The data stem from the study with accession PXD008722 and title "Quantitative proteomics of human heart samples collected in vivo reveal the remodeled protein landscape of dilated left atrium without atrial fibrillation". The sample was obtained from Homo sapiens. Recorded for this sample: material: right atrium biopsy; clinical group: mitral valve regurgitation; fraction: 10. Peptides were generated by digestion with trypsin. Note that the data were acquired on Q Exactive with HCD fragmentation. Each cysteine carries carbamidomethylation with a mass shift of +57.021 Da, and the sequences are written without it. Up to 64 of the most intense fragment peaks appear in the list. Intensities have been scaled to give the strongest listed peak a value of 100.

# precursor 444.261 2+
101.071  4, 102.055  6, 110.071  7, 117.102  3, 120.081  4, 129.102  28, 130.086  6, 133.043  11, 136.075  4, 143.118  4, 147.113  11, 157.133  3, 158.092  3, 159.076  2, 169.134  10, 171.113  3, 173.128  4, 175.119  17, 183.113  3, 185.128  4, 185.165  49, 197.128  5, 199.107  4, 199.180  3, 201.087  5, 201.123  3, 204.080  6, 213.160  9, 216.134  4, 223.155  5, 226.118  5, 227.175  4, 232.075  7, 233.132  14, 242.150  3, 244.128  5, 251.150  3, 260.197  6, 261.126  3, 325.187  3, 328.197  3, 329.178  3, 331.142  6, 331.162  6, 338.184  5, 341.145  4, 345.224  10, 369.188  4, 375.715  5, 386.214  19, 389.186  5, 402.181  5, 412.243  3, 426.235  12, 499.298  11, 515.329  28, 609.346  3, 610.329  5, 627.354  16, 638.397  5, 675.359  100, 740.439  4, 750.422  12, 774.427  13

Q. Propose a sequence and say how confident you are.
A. LVCAVAVR
How sure: secure
Also possible: n/a

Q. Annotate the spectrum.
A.
y1 +R 175.119
y3 +AV 345.224
y5 +AV 515.329
y6 +C 675.359
y6^2+ 338.184
y7 +V 774.427
b2 +LV 213.160
y1-NH3 158.092
y3-NH3 328.197
a2 185.165
AV-CO internal 143.118
AV internal 171.113
CA-CO internal 204.080
CA internal 232.075
AVA internal 242.150
VCA internal 331.142
CAVA internal 402.181
C(cam) immonium 133.043

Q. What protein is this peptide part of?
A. Lipopolysaccharide-responsive and beige-like anchor protein (LRBA, P50851), residues 1446 to 1453.

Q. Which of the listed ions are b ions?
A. b2.